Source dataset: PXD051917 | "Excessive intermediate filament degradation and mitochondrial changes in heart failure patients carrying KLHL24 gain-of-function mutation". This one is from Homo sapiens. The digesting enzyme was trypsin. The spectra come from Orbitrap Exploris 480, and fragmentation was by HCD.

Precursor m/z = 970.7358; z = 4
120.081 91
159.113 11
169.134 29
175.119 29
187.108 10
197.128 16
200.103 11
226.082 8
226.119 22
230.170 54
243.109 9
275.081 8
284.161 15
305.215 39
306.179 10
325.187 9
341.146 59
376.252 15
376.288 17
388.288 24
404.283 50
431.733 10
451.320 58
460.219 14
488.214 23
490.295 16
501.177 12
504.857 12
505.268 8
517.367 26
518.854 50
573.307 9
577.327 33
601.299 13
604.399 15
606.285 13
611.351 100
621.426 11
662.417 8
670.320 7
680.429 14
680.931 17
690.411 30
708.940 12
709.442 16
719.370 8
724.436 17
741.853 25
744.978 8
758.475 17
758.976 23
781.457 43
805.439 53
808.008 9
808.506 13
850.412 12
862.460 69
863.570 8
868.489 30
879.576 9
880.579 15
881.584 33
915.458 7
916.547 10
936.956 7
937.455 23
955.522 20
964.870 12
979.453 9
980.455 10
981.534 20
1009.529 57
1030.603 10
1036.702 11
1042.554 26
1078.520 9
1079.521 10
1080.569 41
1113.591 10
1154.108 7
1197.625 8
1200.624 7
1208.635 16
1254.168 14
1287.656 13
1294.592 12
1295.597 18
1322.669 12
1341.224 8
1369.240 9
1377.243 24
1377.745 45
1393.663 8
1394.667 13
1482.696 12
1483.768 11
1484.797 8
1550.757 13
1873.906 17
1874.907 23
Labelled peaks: 451.320 = y1 | 611.351 = y2 | 306.179 = y2 2+ | 724.436 = y3 | 781.457 = y4 | 868.489 = y5 | 955.522 = y6 | 1042.554 = y7 | 1113.591 = y8 | 1200.624 = y9 | 1287.656 = y10 | 1483.768 = y12 | 376.252 = b1 | 490.295 = b2 | 577.327 = b3 | 690.411 = b4 | 805.439 = b5 | 862.460 = b6 | 1009.529 = b7 | 1080.569 = b8 | 1208.635 = b9 | 1322.669 = b10 | 1482.696 = b11 | 662.417 = a4 | 981.534 = a7 | 284.161 = internal-PVS | 325.187 = internal-VQP | 341.146 = internal-PQD | 488.214 = internal-PQDF | 501.177 = internal-C[Carbamidomethyl]PQD | 601.299 = internal-PQDFL | 120.081 = immonium F | 305.215 = tag ion
Assignment: [TMTpro]-ANSLDGFAQNC[Carbamidomethyl]PQDFLSVQPVSSASSSGLC[Carbamidomethyl]K[TMTpro]
Certainty: 99%
Formula: C153[13C]14H265N41[15N]4O56S2 | Calculated monoisotopic mass: 3878.9064 Da | Precursor mass error: +2.0 ppm | Cleavages seen: 22 of 30 | Protein: A-kinase anchor protein SPHKAP (SPHKAP, Q2M3C7) | Location: 1257-1287 | Observed mass: 3878.914 Da | Residues the ladder does not order: P12-Q19, P20-V21
Likely also present: [TMTpro]-VLSK[TMTpro]PPEGVVSEVEMLSSQER (3+, m/z 970.20): 175.119 = y1 | 517.367 = b2 | 604.399 = b3 | 606.285 = y5 | 719.370 = y6 | 850.412 = y7 | 979.453 = y8 | 1036.702 = b4 | 1078.520 = y9 | 1294.592 = y11 | 1393.663 = y12